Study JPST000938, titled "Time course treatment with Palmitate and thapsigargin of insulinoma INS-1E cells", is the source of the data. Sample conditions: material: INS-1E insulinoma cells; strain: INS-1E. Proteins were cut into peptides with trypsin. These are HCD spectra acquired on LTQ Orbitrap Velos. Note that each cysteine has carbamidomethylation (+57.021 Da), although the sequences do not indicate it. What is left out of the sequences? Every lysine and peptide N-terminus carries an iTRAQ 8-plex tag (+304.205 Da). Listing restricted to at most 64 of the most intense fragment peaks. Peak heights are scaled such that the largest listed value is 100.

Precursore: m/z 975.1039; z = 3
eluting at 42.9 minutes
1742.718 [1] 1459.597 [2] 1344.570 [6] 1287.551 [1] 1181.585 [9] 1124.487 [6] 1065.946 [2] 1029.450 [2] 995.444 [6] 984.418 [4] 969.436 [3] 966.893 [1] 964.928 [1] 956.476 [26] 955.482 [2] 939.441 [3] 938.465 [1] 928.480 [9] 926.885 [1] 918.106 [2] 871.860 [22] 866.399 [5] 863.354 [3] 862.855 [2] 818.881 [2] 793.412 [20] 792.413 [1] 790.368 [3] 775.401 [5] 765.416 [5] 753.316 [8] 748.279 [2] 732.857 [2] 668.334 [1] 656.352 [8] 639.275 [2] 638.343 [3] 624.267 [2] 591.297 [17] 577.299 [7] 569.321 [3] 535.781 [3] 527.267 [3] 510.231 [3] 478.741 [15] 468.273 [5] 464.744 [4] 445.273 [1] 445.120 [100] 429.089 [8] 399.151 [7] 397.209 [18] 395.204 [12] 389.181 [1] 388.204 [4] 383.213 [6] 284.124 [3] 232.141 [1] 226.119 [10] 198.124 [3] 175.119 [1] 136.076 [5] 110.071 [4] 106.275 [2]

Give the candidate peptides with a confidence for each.
YTSHYPQPGEDGYEEINEDYGR
P(correct): 99%

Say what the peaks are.
H immonium 110.071, Y immonium 136.076, y(1) 175.119, int PQ-CO 198.124, int PQ 226.119, y(2) 232.141, int PGE 284.124, b(4)-H2O 2+ 388.204, int YPQ 389.181, y(3) 395.204, b(4) 2+ 397.209, int PGED 399.151, b(1) 468.273, b(5) 2+ 478.741, y(4) 510.231, b(6) 2+ 527.267, b(2) 569.321, b(7) 2+ 591.297, int PQPGED 624.267, b(3)-H2O 638.343, y(5) 639.275, b(3) 656.352, b(9) 2+ 668.334, b(10) 2+ 732.857, y(6) 753.316, a(4) 765.416, b(4)-H2O 775.401, b(11) 2+ 790.368, b(4) 793.412, b(12) 2+ 818.881, y(15)-H2O 2+ 862.855, y(15)-NH3 2+ 863.354, y(7) 866.399, y(15) 2+ 871.860, y(16)-H2O 2+ 926.885, a(5) 928.480, b(5)-H2O 938.465, b(5) 956.476, b(14) 2+ 964.928, prec-NH3 3+ 969.436, y(17) 2+ 984.418, y(8) 995.444, b(15) 2+ 1029.450, y(18) 2+ 1065.946, y(9) 1124.487, b(7) 1181.585, y(10) 1287.551, y(11) 1344.570, y(12) 1459.597, y(15) 1742.718

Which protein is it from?
Solute carrier family 35 member G2 (Slc35g2, Q5M7A3, Rattus norvegicus), residues 26 to 47.

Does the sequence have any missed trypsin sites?
No missed sites.